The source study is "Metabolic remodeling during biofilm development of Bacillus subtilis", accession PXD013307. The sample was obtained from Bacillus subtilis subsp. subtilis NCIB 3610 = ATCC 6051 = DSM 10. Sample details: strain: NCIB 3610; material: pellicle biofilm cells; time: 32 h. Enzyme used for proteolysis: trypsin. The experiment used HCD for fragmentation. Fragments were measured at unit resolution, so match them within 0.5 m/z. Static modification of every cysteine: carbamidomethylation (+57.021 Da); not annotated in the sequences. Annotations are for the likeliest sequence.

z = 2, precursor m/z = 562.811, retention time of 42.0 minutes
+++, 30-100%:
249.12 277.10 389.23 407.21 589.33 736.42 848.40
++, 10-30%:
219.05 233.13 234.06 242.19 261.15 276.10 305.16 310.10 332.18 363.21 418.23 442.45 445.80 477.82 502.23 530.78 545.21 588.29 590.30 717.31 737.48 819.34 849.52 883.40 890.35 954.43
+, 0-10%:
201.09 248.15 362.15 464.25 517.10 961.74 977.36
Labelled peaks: 276.10 [y2] | 502.23 [y4] | 589.33 [y5] | 736.42 [y6] | 883.40 [y7] | 442.45 [y7++] | 954.43 [y8] | 477.82 [y8++] | 242.19 [b3] | 389.23 [y3 or b4] | 590.30 [y5 isotope] | 737.48 [y6 isotope]
Call: VAAM[Oxidation]FSILTR [99%]
Calculated mass: 1123.6060 Da
Matched intensity: 33%
Cleavages seen: 6 of 9
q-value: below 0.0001
Measured neutral mass: 1123.607 Da
Order not shown by the fragments: V1-A2, T9-R10